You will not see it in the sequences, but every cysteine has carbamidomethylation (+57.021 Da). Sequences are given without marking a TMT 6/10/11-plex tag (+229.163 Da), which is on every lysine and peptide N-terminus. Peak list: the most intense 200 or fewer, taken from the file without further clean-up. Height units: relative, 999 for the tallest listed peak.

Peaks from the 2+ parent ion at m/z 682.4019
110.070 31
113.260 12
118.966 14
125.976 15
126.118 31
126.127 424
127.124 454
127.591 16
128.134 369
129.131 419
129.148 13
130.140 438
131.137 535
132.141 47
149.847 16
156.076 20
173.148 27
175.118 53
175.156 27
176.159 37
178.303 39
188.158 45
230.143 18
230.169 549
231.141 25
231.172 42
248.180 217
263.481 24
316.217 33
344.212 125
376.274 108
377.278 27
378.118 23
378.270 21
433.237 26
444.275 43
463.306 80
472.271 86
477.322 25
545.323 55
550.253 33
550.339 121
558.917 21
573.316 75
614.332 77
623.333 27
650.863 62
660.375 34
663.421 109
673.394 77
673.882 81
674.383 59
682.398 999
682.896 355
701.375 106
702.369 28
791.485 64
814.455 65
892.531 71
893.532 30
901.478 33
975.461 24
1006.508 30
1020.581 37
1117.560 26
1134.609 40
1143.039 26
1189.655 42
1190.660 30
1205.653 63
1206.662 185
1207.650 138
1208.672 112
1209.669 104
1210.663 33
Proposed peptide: NQTQLSSK
P(correct): 99%
Formula: C52[13C]8H104N14[15N]2O19
Error: +1.4 ppm
Observed mass: 1362.789 Da
Stretches of unproven order: none
Ions assigned: 376.274 is y1, 463.306 is y2, 550.339 is y3, 663.421 is y4, 791.485 is y5, 892.531 is y6, 1020.581 is y7, 344.212 is b1, 472.271 is b2, 573.316 is b3, 701.375 is b4, 814.455 is b5, 901.478 is b6, 316.217 is a1, 444.275 is a2, 545.323 is a3, 673.394 is p-H2O²⁺, 673.882 is p-NH3²⁺, 682.398 is p²⁺, 230.169 is whole tag, 126.118 is reporter, 126.127 is reporter, 127.124 is reporter, 128.134 is reporter, 129.131 is reporter, 130.140 is reporter, 131.137 is reporter, 132.141 is reporter isotope, 231.172 is whole tag isotope, 377.278 is y1 isotope, 674.383 is p-NH3²⁺ isotope, 682.896 is p²⁺ isotope, 893.532 is y6 isotope

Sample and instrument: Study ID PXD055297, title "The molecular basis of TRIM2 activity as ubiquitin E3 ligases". Species in the dataset: Homo sapiens and Mus musculus. Conditions of this sample: method: TMT isobaric labelling, high pH reversed-phase fractionation, nanoLC-MS/MS DDA; fraction: fraction 11. The proteins were cleaved with trypsin. Acquired with HCD fragmentation.